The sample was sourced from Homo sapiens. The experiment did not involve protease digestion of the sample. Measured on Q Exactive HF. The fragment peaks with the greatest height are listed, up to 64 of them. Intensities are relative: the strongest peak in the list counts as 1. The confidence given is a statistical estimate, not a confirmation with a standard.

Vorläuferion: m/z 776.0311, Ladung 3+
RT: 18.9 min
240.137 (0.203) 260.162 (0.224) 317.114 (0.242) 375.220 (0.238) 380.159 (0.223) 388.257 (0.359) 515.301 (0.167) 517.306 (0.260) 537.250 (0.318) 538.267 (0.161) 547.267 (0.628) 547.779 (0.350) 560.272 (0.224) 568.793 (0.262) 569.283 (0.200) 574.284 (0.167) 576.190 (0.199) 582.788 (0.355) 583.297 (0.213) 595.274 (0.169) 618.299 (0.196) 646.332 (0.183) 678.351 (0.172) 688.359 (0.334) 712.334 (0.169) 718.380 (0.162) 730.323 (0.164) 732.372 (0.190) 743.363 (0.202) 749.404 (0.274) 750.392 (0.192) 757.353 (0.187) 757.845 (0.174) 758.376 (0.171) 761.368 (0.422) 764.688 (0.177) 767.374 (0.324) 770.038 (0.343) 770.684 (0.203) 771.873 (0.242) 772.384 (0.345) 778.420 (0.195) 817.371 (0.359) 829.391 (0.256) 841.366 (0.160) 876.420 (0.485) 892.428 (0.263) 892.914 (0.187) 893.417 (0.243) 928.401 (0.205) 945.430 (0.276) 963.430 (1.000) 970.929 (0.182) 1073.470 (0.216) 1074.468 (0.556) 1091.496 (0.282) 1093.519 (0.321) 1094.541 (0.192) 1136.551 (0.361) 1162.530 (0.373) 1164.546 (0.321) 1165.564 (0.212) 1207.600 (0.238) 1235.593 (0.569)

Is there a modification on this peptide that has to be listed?
No reportable modification.

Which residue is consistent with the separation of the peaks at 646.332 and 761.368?
The gap comes to 115.036. The residue that fits is aspartate (D), residue mass 115.027.

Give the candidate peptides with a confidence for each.
RTKEYVSNDAAQSDDEEKLQ
ID confidence: 0.99

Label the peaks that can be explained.
* 260.162 = y2
* 388.257 = y3
* 515.301 = b4
* 517.306 = y4
* 537.250 = y9-18(2+)
* 538.267 = b9-18(2+)
* 547.267 = b9(2+)
* 574.284 = b10-17(2+)
* 582.788 = b10(2+)
* 618.299 = b11(2+)
* 646.332 = y5
* 678.351 = b5
* 743.363 = y6-18
* 761.368 = y6
* 770.038 = p-18(3+)
* 945.430 = y8-18
* 963.430 = y8
* 970.929 = y17(2+)
* 1073.470 = y9-18
* 1074.468 = y9-17
* 1091.496 = y9
* 1093.519 = b9
* 1162.530 = y10
* 1164.546 = b10
* 1235.593 = b11

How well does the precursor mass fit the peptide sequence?
The error is -0.3 ppm relative to the theoretical m/z of 776.0313.

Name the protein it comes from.
WD repeat-containing protein 44 (WDR44, Q5JSH3), residues 391 to 410.

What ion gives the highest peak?
The peak at m/z 963.430 belongs to y8, i.e. the last 8 residues (SDDEEKLQ), charge 1+.